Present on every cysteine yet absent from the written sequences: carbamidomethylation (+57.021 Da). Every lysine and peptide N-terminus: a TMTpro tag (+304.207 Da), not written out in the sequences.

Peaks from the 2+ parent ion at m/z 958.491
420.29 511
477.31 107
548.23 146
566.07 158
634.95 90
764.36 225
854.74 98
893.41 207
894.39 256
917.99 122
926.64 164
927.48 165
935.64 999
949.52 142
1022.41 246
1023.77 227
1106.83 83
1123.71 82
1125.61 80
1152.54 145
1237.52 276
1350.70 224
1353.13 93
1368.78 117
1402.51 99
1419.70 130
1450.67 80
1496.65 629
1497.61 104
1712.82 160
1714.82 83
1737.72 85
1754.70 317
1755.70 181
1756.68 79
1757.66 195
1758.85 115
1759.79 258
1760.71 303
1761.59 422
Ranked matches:
  DGASEEETNLS[Formyl]K, probability 0.90
Mods: formylation on S11 | Bonds covered: 7 of 11 | Species: Mus musculus | Neutral mass: 1914.967 Da
Fragment ions:
ion	m/z
y5	894.39
y7	1152.54
y9	1368.78
y11	1496.65
b1	420.29
b2	477.31
b3	548.23
b5	764.36
b6	893.41
b7	1022.41
b9	1237.52
b10 or y9-H2O	1350.70
parent-H2O 2+	949.52
y11 isotope	1497.61

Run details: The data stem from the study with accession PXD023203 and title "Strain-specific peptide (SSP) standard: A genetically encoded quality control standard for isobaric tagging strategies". The sample was obtained from Mus musculus. Sample details: material: liver; mixed channels: liver from 8 mouse strains (129S1/SvImJ, A/J, C57BL/6J, CAST/EiJ, NOD/ShiLtJ, NZO/HlLtJ, PWK/PhJ, WSB/EiJ). Proteolytic enzyme: trypsin. These are CID spectra acquired on Orbitrap Eclipse. Fragment m/z values are accurate only to about 0.5.